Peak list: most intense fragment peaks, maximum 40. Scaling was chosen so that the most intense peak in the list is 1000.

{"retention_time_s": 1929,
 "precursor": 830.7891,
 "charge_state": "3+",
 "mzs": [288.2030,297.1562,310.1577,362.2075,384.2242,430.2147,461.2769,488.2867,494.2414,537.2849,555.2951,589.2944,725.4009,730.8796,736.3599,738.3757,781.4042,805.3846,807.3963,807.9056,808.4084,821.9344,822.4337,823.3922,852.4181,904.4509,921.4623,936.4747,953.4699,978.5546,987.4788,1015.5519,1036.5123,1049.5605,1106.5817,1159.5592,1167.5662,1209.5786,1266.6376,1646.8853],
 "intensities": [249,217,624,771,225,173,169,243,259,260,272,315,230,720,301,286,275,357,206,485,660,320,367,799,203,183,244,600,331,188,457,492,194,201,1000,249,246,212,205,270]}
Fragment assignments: y6 at 738.3757 | y7 at 852.4181 | y8 at 953.4699 | y10 at 1167.5662 | y11 at 1266.6376 | y15 at 1646.8853 | y19++ at 1015.5519 | b3 at 362.2075 | b4 at 461.2769 | internal PASK at 384.2242
Call: TLFVPASKPLVAVDVTNGLYETR
Probability: 90%
Alternative assignments: -
Molecular formula: C114H184N28O34
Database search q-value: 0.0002
From protein: Zinc finger/thioredoxin putative domain-containing protein (MXAN_5813, Q1D073)
Protein positions: 648-670
Species: Myxococcus xanthus
Stretches of unproven order: T1-F3, P5-K8, P9-A12, D14-V15, G18-R23

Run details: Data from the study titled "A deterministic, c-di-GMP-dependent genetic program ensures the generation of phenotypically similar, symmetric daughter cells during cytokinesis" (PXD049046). The sample was sourced from Myxococcus xanthus. The protease here was trypsin. MS instrument: Orbitrap Exploris 480 | fragmentation: HCD.